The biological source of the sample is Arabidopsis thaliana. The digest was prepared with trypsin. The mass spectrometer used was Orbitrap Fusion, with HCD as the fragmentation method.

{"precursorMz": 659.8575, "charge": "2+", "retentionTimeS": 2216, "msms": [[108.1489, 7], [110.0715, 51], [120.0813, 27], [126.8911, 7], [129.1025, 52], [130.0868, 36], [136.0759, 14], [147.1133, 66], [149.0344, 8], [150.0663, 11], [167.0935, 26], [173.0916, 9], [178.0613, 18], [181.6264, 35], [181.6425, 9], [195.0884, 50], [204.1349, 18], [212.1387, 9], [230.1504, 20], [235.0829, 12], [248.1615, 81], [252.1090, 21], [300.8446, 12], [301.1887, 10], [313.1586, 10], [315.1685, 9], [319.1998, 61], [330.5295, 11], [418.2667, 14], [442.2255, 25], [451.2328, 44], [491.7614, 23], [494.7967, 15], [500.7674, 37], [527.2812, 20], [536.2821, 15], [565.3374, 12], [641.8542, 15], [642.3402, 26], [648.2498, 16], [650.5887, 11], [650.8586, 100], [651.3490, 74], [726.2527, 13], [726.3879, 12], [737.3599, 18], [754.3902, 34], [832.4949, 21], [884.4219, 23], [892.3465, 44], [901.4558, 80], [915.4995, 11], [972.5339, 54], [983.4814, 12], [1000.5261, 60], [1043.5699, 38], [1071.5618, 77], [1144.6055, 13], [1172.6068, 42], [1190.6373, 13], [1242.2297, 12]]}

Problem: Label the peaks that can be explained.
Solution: y1+ +K 147.11 | y2+ +T 248.16 | y3+ +A 319.20 | y4+ +V 418.27 | y5+ +F 565.34 | y8+ +PGI 832.49 | y9++ +R 494.80 | b7+ 754.39 | b8+ +F 901.46 | b8++ 451.23 | b9+ +V 1000.53 | b9++ 500.77 | b10+ +A 1071.56 | b10++ 536.28 | b11+ +T 1172.61 | y1-H2O+ 129.10 | y1-NH3+ 130.09 | y2-H2O+ 230.15 | y3-H2O+ 301.19 | b7-NH3+ 737.36 | b8-NH3+ 884.42 | b8-H2O++ 442.23 | b9-H2O++ 491.76 | b10-H2O++ 527.28 | a7+ 726.39 | a9+ 972.53 | a10+ 1043.57 | precursor-H2O++ 650.86 | precursor-NH3++ 651.35 | int(AT) 173.09 | F immonium 120.08

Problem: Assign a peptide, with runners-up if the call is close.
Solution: QSDRPGIFVATK
ID confidence: almost certain